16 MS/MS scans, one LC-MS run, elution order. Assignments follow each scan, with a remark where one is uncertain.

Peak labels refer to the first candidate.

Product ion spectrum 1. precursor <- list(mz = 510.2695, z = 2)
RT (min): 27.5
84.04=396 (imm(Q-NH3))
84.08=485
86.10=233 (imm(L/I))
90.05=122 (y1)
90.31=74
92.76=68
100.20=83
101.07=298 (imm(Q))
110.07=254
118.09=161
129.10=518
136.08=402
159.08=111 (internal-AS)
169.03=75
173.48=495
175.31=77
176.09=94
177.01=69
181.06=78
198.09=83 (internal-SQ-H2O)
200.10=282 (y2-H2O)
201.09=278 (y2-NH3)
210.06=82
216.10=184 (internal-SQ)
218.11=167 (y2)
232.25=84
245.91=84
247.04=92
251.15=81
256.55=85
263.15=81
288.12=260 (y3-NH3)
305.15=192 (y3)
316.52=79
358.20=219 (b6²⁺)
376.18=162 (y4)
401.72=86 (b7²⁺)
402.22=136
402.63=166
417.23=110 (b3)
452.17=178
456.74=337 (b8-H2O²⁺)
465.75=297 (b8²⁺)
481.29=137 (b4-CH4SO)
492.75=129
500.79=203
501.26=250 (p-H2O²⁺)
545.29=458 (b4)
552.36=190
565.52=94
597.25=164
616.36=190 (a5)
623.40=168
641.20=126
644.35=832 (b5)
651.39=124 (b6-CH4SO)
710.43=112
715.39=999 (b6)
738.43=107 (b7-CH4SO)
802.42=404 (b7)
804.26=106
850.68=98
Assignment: RM(+15.99)LQVASQA, 95%
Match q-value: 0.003
Taxon: Homo sapiens

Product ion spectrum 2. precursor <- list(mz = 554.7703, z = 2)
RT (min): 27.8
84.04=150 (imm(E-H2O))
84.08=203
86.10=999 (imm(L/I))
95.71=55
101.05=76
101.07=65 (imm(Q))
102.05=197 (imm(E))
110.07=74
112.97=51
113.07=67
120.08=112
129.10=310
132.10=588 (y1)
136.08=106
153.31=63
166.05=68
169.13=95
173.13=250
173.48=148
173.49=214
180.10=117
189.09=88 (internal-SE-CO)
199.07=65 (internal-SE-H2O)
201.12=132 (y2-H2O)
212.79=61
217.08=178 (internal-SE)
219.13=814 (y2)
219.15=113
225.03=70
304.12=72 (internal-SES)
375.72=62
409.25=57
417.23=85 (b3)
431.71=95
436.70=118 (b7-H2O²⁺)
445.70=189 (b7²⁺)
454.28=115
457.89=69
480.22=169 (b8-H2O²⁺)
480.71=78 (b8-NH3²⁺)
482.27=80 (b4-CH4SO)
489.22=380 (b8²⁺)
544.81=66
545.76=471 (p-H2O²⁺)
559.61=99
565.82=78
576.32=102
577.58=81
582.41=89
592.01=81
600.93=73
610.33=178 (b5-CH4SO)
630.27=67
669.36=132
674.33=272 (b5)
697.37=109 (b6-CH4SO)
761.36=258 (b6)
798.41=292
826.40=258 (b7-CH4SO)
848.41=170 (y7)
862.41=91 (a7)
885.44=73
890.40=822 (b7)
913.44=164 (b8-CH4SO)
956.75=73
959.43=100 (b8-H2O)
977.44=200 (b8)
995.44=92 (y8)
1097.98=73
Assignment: LM(+15.99)REQSESL, 95%
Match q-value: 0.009
Taxon: Homo sapiens

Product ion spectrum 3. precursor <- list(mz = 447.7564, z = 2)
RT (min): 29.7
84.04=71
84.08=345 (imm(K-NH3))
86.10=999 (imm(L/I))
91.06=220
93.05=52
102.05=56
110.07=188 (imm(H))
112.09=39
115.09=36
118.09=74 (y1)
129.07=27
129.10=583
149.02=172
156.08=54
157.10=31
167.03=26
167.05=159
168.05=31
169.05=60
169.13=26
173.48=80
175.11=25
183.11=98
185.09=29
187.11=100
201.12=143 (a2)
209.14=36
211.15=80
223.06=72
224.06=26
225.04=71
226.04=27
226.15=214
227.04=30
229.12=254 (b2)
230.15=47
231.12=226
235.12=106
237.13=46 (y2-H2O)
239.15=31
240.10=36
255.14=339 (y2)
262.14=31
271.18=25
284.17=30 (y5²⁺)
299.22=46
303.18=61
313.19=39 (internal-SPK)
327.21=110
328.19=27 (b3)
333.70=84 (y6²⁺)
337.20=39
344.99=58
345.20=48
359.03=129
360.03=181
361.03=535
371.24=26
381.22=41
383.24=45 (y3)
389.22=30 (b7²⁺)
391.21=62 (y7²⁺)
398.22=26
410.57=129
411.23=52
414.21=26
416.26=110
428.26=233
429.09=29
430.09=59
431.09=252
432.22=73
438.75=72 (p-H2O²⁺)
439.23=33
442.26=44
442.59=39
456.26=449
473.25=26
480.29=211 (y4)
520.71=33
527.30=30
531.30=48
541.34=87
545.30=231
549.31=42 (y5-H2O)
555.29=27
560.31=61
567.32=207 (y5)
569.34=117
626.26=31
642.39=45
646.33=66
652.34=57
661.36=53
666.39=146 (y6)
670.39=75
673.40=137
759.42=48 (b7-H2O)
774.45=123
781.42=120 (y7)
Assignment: LDVSPKHV, 75%; alternatively IDVSPKHV, 20%
The sequence fits with Ile and with Leu.

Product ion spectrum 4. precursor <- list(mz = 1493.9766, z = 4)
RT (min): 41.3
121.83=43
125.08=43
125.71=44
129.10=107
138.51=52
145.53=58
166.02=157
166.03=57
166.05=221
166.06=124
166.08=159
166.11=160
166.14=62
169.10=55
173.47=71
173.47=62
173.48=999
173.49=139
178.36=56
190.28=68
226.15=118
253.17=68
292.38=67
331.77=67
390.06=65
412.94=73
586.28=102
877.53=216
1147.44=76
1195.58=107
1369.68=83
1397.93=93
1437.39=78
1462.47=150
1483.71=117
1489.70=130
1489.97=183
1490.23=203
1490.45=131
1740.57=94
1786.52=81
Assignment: unassigned

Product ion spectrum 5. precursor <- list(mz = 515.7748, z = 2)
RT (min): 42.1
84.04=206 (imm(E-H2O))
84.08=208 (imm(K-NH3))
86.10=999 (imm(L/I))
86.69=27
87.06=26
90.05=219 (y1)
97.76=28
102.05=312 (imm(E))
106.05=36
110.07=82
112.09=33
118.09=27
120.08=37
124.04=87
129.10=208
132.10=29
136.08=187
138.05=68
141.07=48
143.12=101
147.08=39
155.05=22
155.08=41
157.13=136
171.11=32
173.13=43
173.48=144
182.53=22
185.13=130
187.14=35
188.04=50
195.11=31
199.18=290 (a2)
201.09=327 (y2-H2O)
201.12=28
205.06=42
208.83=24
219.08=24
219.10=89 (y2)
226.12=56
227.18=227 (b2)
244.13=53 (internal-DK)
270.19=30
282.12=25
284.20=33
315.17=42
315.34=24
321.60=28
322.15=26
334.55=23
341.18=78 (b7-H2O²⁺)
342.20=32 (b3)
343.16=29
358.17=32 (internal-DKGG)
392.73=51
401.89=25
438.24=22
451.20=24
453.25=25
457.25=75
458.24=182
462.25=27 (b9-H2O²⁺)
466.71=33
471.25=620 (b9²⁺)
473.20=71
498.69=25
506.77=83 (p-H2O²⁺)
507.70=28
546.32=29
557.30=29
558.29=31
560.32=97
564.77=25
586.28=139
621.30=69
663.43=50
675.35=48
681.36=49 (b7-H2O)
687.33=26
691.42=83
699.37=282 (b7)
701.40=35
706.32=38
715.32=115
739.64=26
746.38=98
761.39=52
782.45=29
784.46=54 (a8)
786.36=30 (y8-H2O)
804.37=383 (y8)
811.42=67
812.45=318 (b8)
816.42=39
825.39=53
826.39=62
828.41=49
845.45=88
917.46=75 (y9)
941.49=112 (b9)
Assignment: LLDKGGDIEA, 95%
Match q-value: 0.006
Taxon: Homo sapiens

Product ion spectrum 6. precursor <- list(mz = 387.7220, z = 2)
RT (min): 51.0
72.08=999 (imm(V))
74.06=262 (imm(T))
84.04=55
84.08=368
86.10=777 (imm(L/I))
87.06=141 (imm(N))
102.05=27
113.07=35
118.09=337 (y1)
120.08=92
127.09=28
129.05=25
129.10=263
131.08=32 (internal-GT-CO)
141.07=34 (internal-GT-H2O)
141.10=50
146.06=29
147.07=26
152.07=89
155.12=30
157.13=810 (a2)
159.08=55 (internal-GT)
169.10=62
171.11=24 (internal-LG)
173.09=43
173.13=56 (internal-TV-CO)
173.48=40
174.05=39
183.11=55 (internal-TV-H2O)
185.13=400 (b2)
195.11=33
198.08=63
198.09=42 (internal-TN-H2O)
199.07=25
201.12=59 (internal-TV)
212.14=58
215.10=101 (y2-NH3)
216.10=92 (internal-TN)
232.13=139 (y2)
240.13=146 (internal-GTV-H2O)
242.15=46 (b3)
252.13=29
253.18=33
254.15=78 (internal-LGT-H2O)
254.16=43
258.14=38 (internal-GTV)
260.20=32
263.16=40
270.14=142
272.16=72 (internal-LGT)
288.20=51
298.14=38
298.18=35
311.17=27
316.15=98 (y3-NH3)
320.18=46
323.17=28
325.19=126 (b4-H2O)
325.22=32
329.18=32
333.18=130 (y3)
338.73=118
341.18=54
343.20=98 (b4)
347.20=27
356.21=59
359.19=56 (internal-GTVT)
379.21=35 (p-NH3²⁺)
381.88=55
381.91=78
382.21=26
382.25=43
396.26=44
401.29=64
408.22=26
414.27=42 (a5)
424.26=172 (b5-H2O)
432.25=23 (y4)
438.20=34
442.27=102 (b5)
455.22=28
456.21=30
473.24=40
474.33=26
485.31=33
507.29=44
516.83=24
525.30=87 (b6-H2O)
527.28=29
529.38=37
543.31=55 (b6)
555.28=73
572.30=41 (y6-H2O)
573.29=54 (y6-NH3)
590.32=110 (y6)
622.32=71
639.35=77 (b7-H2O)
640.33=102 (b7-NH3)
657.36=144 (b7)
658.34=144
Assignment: ALGTVTNV, 95%
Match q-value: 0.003
Taxon: Homo sapiens

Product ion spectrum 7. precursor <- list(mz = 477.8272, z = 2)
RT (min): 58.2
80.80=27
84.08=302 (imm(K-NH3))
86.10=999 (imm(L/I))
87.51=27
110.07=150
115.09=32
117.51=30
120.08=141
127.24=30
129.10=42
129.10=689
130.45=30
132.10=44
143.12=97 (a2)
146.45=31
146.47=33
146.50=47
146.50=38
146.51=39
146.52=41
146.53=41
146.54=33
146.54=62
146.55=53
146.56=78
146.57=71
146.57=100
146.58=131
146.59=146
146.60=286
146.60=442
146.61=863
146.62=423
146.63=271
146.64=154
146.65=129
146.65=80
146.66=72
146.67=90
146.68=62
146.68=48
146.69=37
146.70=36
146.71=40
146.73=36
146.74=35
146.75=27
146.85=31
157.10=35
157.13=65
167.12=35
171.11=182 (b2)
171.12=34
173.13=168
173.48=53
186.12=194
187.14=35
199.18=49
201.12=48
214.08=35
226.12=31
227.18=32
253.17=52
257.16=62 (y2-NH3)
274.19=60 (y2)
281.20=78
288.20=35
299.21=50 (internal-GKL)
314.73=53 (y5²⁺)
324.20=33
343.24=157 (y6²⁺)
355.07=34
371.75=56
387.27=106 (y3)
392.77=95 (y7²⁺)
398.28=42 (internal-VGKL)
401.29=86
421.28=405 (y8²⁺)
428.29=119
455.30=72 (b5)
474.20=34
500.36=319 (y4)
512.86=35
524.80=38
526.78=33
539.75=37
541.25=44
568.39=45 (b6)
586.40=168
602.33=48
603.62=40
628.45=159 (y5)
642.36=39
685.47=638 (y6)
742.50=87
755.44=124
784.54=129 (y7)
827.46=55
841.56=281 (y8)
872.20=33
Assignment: IGVGKLLRV, 98%
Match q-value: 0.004
Taxon: Homo sapiens

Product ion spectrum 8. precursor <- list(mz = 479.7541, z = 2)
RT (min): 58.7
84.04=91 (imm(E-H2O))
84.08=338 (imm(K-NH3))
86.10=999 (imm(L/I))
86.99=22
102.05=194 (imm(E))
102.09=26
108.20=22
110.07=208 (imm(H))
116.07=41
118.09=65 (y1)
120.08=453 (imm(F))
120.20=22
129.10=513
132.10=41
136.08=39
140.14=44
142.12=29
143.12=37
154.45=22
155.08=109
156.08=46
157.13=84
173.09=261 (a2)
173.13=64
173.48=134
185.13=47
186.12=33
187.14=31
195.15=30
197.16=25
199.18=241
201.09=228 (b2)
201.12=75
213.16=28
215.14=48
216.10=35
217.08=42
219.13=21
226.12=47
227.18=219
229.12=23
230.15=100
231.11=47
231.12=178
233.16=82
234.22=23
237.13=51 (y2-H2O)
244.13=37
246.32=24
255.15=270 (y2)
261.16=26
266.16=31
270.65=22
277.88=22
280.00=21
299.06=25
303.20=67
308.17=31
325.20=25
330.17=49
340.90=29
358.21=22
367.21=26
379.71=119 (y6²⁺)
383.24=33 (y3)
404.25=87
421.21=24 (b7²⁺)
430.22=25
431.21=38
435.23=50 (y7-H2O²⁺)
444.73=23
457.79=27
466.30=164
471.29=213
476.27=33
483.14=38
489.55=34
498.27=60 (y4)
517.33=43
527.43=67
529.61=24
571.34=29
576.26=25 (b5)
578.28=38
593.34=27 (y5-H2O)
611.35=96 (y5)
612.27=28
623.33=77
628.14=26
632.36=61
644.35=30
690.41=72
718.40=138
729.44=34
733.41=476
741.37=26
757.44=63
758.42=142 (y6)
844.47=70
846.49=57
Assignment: AEFLDKHV, 95%
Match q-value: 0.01
Taxon: Homo sapiens

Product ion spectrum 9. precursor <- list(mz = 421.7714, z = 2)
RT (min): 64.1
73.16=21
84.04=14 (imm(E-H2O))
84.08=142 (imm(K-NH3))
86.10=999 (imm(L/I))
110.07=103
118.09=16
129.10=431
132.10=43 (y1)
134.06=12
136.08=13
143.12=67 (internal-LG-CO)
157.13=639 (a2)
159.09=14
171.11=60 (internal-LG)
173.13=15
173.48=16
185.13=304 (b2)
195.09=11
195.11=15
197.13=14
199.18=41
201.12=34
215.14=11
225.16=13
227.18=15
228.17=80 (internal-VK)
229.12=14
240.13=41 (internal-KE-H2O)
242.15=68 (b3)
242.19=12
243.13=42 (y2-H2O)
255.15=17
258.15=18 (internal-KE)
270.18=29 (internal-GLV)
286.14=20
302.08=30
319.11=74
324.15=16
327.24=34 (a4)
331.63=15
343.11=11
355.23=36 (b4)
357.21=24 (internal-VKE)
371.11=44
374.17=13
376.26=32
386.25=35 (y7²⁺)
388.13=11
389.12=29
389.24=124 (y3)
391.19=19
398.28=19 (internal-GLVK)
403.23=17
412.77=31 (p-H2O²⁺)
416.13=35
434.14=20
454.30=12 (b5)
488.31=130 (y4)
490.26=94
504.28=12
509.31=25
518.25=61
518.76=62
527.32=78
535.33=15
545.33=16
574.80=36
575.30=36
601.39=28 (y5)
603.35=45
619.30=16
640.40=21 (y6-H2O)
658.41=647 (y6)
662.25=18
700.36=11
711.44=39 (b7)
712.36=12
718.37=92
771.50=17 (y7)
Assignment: ALGLVKEL, 95%
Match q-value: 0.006
Taxon: Homo sapiens

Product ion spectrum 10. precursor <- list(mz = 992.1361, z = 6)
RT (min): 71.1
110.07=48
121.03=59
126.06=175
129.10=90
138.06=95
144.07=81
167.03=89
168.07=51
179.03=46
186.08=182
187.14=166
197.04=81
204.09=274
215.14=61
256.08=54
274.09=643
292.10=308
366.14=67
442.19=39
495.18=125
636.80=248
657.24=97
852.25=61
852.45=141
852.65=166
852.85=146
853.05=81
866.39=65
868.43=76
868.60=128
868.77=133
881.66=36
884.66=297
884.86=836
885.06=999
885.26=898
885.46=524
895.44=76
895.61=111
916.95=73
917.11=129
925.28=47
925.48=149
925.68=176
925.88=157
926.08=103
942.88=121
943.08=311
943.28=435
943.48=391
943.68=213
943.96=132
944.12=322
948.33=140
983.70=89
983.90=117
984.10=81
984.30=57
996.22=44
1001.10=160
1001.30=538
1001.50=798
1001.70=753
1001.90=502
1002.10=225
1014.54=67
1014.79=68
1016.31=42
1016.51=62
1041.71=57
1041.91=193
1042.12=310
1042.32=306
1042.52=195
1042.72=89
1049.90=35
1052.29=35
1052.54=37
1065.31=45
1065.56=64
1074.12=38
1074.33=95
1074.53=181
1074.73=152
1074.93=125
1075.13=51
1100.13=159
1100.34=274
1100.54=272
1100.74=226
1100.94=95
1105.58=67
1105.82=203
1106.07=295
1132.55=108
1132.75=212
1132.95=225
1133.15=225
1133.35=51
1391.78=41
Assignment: unknown

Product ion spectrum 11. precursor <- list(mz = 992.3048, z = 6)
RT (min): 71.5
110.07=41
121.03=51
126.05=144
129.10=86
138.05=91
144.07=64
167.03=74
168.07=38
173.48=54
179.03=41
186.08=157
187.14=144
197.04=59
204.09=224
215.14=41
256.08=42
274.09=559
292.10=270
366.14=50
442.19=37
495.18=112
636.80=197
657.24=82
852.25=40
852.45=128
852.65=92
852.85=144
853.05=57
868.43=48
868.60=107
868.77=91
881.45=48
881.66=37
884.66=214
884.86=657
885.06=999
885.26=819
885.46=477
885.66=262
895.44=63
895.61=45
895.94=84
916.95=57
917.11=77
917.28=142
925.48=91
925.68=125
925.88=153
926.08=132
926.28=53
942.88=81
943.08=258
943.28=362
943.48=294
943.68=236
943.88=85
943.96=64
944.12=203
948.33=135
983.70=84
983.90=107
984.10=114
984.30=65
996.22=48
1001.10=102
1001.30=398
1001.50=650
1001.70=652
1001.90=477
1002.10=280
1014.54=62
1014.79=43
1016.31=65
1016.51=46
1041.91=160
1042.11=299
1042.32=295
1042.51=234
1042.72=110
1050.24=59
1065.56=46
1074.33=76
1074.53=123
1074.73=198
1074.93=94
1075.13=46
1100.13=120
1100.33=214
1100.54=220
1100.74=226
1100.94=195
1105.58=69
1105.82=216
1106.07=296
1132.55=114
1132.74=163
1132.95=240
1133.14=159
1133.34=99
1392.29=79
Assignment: unknown

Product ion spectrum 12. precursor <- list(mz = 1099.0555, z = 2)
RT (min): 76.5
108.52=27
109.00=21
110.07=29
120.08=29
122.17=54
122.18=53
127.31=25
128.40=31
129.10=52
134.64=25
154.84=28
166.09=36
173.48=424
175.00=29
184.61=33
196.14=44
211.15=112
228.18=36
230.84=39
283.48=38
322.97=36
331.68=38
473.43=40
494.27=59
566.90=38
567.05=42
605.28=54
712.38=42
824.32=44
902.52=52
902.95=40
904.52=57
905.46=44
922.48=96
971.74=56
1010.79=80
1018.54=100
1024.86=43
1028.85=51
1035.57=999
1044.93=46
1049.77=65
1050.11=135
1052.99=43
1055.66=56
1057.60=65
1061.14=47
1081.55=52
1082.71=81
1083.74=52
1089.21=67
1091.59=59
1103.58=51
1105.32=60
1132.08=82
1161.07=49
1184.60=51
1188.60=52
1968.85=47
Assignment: no reliable match

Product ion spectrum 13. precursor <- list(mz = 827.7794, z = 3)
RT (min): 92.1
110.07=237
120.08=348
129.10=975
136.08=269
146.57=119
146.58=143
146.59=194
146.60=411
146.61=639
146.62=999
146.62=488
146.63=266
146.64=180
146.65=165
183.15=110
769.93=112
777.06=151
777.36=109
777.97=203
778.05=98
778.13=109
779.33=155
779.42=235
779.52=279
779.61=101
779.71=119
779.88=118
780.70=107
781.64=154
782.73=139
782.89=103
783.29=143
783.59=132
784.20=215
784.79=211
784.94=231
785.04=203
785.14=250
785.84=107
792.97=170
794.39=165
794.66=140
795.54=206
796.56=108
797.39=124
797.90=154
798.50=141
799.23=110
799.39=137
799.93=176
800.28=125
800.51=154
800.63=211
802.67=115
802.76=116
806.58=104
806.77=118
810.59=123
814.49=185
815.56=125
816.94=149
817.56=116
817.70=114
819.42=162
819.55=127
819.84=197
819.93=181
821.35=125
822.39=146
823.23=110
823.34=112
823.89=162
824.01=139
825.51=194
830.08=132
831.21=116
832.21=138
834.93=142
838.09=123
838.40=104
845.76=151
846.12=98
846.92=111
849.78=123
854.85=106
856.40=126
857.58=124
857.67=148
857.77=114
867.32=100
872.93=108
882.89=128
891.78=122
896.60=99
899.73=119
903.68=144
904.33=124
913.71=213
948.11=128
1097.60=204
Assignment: none found

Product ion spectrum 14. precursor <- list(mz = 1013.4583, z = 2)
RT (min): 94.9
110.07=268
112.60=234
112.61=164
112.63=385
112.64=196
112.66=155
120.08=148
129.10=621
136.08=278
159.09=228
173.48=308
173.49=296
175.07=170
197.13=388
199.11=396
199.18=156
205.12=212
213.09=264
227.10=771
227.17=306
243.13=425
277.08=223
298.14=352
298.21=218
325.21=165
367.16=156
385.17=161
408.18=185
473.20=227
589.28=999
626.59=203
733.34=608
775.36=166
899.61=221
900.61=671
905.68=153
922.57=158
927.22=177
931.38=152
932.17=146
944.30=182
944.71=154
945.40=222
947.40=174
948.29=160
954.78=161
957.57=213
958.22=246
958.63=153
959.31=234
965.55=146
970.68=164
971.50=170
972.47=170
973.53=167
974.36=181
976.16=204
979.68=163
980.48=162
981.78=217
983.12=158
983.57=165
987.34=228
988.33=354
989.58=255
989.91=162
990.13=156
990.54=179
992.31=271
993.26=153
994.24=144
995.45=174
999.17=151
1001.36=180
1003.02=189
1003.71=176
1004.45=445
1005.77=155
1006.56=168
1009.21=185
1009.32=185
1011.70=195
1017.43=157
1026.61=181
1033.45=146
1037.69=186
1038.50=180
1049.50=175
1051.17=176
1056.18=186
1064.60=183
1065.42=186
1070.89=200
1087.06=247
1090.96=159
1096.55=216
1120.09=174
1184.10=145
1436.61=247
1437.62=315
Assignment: not identified

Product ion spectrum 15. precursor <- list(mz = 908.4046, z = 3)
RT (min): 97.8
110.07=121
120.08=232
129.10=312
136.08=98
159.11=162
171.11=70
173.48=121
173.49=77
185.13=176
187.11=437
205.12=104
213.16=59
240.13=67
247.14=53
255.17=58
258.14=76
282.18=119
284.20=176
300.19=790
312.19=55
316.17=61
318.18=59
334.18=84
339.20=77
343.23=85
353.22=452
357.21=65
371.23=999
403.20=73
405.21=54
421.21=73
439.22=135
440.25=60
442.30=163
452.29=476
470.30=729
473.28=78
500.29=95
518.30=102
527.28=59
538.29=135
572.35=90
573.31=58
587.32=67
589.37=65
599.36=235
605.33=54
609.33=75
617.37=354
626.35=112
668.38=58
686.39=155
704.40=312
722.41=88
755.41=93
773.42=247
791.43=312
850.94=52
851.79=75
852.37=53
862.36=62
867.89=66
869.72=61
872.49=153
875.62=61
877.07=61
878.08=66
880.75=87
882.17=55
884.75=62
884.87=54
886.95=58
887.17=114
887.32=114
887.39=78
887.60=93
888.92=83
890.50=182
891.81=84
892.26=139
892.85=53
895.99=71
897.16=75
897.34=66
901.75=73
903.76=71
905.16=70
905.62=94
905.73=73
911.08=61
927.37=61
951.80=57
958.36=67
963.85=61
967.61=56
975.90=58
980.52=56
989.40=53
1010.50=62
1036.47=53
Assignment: none found

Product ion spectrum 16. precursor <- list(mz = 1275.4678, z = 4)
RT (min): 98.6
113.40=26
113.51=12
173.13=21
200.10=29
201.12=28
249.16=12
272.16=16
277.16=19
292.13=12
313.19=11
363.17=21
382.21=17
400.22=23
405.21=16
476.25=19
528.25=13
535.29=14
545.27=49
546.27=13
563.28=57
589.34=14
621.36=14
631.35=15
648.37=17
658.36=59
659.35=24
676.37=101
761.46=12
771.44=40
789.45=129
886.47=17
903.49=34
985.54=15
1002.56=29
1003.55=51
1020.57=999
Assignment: not identified

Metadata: The material is from Homo sapiens. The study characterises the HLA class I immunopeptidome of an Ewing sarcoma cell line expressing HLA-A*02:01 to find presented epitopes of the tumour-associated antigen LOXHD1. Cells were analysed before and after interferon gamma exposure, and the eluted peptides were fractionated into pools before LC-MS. Sample conditions: run type: fraction series; strain: SK-N-MC expressing HLA-A*02:01; material: cells; health: Ewing sarcoma; treatment: interferon gamma; dose: 100 IU/mL; time: 24 h; extract: HLA class I peptides (bb7.2 immunoprecipitation); fraction: 3. The peptides went into the measurement without being digested by a protease. Spectra were recorded on Orbitrap Fusion using HCD fragmentation.